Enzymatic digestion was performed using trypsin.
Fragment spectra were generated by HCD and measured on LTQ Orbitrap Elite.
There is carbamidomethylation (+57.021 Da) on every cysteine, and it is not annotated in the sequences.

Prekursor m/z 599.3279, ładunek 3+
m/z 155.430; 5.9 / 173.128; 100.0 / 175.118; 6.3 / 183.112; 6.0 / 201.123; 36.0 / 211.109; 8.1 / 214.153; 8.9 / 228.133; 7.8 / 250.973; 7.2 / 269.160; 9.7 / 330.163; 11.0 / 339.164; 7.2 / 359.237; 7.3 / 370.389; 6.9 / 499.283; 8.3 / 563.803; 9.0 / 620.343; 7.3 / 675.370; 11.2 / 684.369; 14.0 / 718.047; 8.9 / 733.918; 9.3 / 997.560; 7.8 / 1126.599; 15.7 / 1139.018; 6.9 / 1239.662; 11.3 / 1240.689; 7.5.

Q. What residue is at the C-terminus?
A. That is leucine or isoleucine (L/I).

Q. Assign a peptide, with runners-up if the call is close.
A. SLEVQLEQLRPFSHL [high, 99%]

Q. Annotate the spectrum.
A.
  269.16 y2
  997.56 y8
  499.28 y8^2
  1126.60 y9
  563.80 y9^2
  1239.66 y10
  620.34 y10^2
  684.37 y11^2
  733.92 y12^2
  201.12 b2
  330.16 b3
  675.37 y11-H2O^2
  183.11 b2-H2O
  173.13 a2
  228.13 int. VQ

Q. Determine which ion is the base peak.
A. It is a2 at m/z 173.128: the first 2 residues (SL), charge 1+, minus CO.